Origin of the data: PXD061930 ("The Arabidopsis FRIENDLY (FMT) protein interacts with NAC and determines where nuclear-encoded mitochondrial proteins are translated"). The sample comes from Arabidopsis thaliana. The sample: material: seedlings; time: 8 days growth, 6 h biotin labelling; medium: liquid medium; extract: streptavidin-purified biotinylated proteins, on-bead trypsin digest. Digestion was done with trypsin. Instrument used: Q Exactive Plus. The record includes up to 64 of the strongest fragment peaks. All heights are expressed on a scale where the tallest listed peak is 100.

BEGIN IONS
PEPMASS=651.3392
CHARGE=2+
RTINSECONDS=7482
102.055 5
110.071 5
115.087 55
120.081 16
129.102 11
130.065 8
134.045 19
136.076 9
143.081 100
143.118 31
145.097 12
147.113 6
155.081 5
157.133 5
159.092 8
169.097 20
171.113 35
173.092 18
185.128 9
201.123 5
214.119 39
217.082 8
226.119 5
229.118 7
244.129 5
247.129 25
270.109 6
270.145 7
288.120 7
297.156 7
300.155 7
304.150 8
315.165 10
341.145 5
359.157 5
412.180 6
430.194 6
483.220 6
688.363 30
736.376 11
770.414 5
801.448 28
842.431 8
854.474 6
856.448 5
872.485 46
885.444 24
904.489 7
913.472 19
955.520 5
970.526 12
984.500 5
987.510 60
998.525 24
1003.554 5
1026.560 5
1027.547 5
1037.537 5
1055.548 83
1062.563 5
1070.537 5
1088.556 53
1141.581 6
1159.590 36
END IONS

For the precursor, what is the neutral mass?
1300.664 Da. Working: subtract the proton mass 1.00728 from the m/z, then multiply by 2.

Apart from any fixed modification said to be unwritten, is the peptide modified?
No, none to report.

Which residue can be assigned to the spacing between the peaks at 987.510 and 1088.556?
The two peaks differ by 101.046; this matches threonine (T), residue mass 101.048.

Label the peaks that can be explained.
y1 +D (134.045), y2 +L (247.129), y3 +G (304.150), y6 +RDL (688.363), y7 +L (801.448), y8 +A (872.485), y9 +D (987.510), y10 +T (1088.556), y11 +A (1159.590), b2 +AA (143.081), b3 +A (214.119), b4 +T (315.165), b5 +D (430.194), b8 +ALR (770.414), b9 +D (885.444), b10 +L (998.525), b11 +G (1055.548), y2-H2O (229.118), y8-H2O (854.474), y10-H2O (1070.537), y11-H2O (1141.581), b4-H2O (297.156), b5-H2O (412.180), b6-H2O (483.220), b11-H2O (1037.537), a2 (115.087), a10 (970.526), a11 (1027.547), LG-CO internal (143.118), AT-CO internal (145.097), AT-H2O internal (155.081), AL-CO internal (157.133), LG internal (171.113), AT internal (173.092), AL internal (185.128), TD internal (217.082), AAT-H2O internal (226.119), AAT internal (244.129), ATD-H2O internal (270.109), ATD internal (288.120), DAL internal (300.155), AATD internal (359.157)

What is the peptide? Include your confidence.
1. AAATDALRDLGLD | 99%